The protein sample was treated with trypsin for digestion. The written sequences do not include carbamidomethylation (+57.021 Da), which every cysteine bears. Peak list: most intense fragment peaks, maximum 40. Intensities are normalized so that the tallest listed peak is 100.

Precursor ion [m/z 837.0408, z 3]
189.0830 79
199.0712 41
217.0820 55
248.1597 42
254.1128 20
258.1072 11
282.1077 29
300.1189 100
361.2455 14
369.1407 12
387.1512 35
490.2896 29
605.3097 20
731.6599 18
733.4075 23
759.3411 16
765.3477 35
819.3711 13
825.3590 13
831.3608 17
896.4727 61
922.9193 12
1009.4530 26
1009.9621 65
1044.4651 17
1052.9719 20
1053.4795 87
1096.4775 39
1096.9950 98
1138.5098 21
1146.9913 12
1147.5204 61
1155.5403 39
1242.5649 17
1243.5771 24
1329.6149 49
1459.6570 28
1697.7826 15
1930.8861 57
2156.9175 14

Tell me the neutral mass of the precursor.
2508.101 Da; that is (m/z − 1.00728) times 3.

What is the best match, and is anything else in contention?
DTTSSSSEQKESSGSDYKDEITK - secure

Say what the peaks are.
- y2 +TK, 248.1597
- y3 +I, 361.2455
- y4 +E, 490.2896
- y5 +D, 605.3097
- y6 +K, 733.4075
- y7 +Y, 896.4727
- y10 +GSD, 1155.5403
- y11 +S, 1242.5649
- y12 +S, 1329.6149
- y17, 1930.8861
- y18++ +S, 1009.4530
- y19++ +S, 1052.9719
- y20++ +S, 1096.4775
- b2 +DT, 217.0820
- y10-NH3, 1138.5098
- y15-NH3, 1697.7826
- y19-NH3++, 1044.4651
- b2-H2O, 199.0712
- b3-H2O, 300.1189
- b4-H2O, 387.1512
- precursor-NH3+++, 831.3608
- internal EQ, 258.1072
- y11 iso1, 1243.5771

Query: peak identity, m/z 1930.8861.
m/z 1930.8861 = y17; the last 17 residues (SEQKESSGSDYKDEITK), charge 1+.

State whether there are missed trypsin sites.
2 (after K10 and K18).